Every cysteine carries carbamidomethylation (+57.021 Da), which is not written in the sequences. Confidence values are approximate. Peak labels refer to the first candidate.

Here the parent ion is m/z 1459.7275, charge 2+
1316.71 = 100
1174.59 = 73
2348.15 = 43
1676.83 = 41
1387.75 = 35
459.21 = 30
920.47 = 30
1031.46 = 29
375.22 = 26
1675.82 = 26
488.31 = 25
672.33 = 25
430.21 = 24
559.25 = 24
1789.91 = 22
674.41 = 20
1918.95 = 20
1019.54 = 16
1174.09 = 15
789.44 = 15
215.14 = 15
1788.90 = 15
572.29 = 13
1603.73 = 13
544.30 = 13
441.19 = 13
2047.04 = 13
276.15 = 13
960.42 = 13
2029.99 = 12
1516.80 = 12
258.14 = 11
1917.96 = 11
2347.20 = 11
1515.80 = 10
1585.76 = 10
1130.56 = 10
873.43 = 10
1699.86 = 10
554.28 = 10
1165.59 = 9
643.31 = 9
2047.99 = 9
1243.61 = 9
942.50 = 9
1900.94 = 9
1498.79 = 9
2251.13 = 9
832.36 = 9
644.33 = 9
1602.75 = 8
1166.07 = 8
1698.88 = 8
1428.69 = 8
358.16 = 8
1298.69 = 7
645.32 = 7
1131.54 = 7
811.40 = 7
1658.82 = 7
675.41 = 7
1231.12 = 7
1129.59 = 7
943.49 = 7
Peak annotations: 1316.71: y(12); 1676.83: y(15) isotope; 1387.75: y(13); 459.21: b(4); 920.47: y(8); 375.22: y(3); 1675.82: y(15); 488.31: y(4); 672.33: int. PGFQEL; 430.21: int. PGFQ; 559.25: int. PGFQE; 1789.91: y(16) isotope; 674.41: y(6); 1918.95: y(17) isotope; 1019.54: y(9); 1174.09: y(21)²⁺; 789.44: y(7); 215.14: b(2); 1788.90: y(16); 572.29: b(5); 1603.73: b(14) isotope; 544.30: a(5); 441.19: b(4)-H2O; 276.15: y(2); 1516.80: y(14) isotope; 258.14: y(2)-H2O; 1917.96: y(17); 2347.20: y(21); 1515.80: y(14); 873.43: b(8); 554.28: b(5)-H2O; 1165.59: y(21)-NH3²⁺; 643.31: int. PSLVMD; 1243.61: b(11); 1900.94: y(17)-NH3; 1498.79: y(14)-NH3; 1602.75: b(14); 358.16: int. LED; 1298.69: y(12)-H2O; 1658.82: y(15)-NH3; 675.41: y(6) isotope
Sequences that fit:
* TLEDLPGFQELCQAPSLVMDSVIVEK	very strong, 99%
Calculated mass: 2917.4453 Da; Mass error: -1.7 ppm; Matched intensity: 70%; Cleavages seen: 17 of 25; Source protein: Proliferation marker protein Ki-67 (Mki67, E9PVX6); Position in protein: 2512-2537; Protein's organism: Mus musculus; Neutral mass: 2917.440 Da; Stretches of unproven order: T1-L2, E3-D4, P6-F8, P15-L17, S21-V22, E25-K26

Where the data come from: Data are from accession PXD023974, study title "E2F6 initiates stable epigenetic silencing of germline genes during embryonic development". Biological source: Mus musculus. Sample details: strain: E14TG2a embryonic stem cells; material: nuclear extract; genotype: 3xHA-E2F6 expressing; treatment: anti-HA immunoprecipitation. Acquisition instrument: Q Exactive Plus.